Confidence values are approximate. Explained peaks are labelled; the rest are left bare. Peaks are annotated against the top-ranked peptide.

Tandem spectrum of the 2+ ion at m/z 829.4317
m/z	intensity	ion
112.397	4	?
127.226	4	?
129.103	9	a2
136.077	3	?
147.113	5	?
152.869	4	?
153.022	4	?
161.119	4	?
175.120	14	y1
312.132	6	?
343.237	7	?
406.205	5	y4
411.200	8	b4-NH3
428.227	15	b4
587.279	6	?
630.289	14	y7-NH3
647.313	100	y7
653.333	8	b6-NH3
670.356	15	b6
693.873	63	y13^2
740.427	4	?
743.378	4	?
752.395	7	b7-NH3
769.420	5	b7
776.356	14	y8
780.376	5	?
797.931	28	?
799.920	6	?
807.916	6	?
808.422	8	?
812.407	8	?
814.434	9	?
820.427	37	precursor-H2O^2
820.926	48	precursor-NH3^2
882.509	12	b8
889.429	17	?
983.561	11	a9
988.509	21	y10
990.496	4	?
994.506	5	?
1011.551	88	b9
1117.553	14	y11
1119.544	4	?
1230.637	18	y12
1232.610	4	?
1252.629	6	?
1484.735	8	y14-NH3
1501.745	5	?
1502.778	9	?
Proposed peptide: VGDRIEVLEPGSSSGR - 0.99
Modified residues: none
Molecular formula: C68H116N22O26
Calculated mass: 1656.8431 Da
Precursor mass error: +3.5 ppm
Share of listed intensity explained: 75%
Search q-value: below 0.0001
Source protein: MOSC domain-containing protein (SAMN02745219_00097, A0A1M6ACL8)
Residues: 136-151
Neutral mass: 1656.849 Da
Order taken from the database: V1-D3, P10-S12, S13-G15

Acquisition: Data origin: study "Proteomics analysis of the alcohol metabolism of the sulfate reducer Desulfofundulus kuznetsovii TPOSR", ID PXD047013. The biological material was derived from Desulfofundulus sp. TPOSR. The proteins underwent trypsin digestion. The instrument in this experiment was Orbitrap Exploris 480; ions were fragmented by HCD.